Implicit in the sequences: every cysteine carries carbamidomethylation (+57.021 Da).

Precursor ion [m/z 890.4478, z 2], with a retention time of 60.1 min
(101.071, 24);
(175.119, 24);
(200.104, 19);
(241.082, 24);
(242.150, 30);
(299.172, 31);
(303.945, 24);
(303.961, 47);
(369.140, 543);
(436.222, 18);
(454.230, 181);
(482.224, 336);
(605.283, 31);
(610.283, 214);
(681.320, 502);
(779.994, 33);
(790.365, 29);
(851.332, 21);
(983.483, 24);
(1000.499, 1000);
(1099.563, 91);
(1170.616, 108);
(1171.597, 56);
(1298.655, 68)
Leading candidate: [-17.0265]-QEQIQAVPIANCQAAR
Probability correct: 99%
Modifications: cyclisation to pyroglutamate on the N-terminus
Elemental formula: C74H122N24O25S
Calculated monoisotopic mass: 1778.8734 Da
Matched intensity: 90%
Backbone bonds with an ion: 9 of 15
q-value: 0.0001
Protein: Plectin (Plec, Q9QXS1)
Precursor neutral mass: 1778.881 Da
Stretches of unproven order: Q1-E2, P8-I9, A10-N11, C12-A15
Fragment matches:
  1000.499 y9
  369.140 b3
  681.320 b6
  482.224 b4
  610.283 b5
  454.230 a4
  1099.563 y10
  1298.655 y12
  299.172 int(QAV)
  605.283 y5
  242.150 int(QI)
  790.365 y7
  175.119 y1
  101.071 imm. Q
  241.082 b2
  200.104 int(QA)

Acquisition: The sample was obtained from Mus musculus. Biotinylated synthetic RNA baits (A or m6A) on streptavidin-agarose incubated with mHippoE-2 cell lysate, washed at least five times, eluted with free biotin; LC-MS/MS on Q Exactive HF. Sample conditions: strain: mHippoE-2; material: hippocampal cell line lysate; extract: RNA pulldown, streptavidin-agarose, biotin elution. The peptides result from digestion with trypsin. Note that the instrument was Q Exactive HF.